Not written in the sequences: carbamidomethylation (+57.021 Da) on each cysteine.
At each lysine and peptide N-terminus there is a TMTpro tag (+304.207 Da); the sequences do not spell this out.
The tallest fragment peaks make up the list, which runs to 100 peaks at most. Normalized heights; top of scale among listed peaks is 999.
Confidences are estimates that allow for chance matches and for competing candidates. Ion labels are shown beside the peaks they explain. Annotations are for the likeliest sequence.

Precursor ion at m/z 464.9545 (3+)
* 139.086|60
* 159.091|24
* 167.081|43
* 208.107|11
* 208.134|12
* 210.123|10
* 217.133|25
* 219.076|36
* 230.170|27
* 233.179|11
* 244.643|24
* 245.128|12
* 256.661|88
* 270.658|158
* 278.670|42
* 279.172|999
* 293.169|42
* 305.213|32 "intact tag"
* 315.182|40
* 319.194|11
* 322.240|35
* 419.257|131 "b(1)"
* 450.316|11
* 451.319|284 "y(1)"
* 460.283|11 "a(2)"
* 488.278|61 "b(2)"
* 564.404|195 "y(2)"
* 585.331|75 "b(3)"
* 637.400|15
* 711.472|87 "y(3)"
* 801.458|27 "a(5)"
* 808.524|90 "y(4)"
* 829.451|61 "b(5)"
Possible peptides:
1) NS[Dehydrated]PPFLK - fairly confident
Mods: dehydration on S2
Molecular formula: C54[13C]14H107N11[15N]4O15
Explained intensity: 38%
Backbone bonds with an ion: 6 of 6
Source protein: Zinc finger protein 318 (ZNF318, Q5VUA4)
Position in protein: 708-714
Taxon: Homo sapiens
Observed mass: 1391.842 Da

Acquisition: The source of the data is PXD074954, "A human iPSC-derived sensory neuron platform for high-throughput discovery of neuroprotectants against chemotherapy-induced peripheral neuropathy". In terms of species, the sample is from Homo sapiens. Proteins were digested with trypsin. MS/MS on Orbitrap Ascend, fragmentation by HCD.